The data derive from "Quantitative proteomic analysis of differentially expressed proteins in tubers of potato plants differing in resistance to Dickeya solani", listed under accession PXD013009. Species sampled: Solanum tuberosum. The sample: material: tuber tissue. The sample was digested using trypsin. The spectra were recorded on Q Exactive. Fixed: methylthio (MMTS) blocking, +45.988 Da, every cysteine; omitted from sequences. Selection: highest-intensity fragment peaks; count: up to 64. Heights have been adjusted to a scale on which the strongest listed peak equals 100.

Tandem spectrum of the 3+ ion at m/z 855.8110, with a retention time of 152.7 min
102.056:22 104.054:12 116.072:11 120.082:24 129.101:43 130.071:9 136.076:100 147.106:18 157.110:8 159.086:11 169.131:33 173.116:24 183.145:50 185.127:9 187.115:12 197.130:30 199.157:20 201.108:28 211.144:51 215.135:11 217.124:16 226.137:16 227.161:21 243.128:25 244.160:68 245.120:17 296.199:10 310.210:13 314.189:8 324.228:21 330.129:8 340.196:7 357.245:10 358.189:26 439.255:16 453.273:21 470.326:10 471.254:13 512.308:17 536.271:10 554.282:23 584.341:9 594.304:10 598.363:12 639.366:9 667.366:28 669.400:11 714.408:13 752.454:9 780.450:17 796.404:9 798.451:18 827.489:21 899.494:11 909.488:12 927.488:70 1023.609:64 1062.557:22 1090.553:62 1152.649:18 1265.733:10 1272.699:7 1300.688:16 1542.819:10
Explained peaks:
E immonium 102.06
y1-H2O 129.10
Y immonium 136.08
y4-NH3^2 227.16
int. PVL 310.21
int. PLL 324.23
int. AEE 330.13
y3 357.25
int. LEPV 439.26
int. PLLE 453.27
y4 470.33
y9^2 512.31
int. PVLED 554.28
b10^2 594.30
b5 598.36
int. PVLEDL 667.37
b6 669.40
y6 714.41
b7 798.45
y7 827.49
a8 899.49
b8-H2O 909.49
b8 927.49
y9 1023.61
a9 1062.56
b9 1090.55
y10 1152.65
y11 1265.73
a11 1272.70
b11 1300.69
b13 1542.82
Likeliest peptide: IRQSIAEEYPLLEPVLEDLLPK, 99%
Chemical formula: C118H193N27O36
Error: +0.4 ppm
Bonds covered: 13 of 21
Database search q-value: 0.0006
From protein: MCT-1 like PUA RNA binding-domain containing protein (M1CAV0)
Position in protein: 107-128
Organism: Solanum tuberosum
Neutral mass: 2564.411 Da